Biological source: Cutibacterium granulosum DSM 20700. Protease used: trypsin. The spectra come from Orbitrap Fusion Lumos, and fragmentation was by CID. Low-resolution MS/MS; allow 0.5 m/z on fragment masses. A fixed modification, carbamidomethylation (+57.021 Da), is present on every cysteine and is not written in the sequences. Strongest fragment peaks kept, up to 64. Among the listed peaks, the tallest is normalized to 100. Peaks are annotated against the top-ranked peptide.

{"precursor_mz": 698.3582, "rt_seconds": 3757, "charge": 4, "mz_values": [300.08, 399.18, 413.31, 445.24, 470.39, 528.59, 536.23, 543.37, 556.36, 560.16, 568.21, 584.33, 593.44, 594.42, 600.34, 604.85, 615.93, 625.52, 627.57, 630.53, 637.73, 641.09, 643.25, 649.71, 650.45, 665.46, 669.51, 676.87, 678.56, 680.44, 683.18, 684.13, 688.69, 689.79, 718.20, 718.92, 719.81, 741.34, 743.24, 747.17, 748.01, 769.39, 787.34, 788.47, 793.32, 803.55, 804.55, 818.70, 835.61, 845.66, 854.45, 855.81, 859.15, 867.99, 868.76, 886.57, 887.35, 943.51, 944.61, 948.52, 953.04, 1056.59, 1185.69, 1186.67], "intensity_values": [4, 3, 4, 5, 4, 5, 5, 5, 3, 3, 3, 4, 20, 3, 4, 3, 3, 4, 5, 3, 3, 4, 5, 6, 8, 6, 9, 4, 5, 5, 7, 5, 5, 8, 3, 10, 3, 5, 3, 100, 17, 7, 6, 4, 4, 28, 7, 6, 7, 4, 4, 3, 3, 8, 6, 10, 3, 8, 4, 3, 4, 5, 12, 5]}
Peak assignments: {"399.18": "y3", "445.24": "b4", "560.16": "b5", "593.44": "b11(2+)", "643.25": "y5", "669.51": "b13-H2O(2+)", "678.56": "b13(2+)", "747.17": "y13(2+)", "769.39": "b7-H2O", "787.34": "b7", "803.55": "y14(2+)", "854.45": "y7-H2O", "867.99": "y15(2+)", "886.57": "b8", "943.51": "b9", "944.61": "b9 isotope", "953.04": "y17(2+)", "1056.59": "b10", "1185.69": "b11", "1186.67": "b11 isotope"}
First choice: DSEIDKVVGLELGADDYVTKPFSHR
Conf.: high, 99%
Other possibilities: none
Chemical formula: C123H192N32O42 | Monoisotopic mass: 2789.3872 Da | Share of listed intensity explained: 54% | Bond coverage: 11 of 24 | From protein: Sensory transduction protein RegX3 (H641_04643, U1FCU6)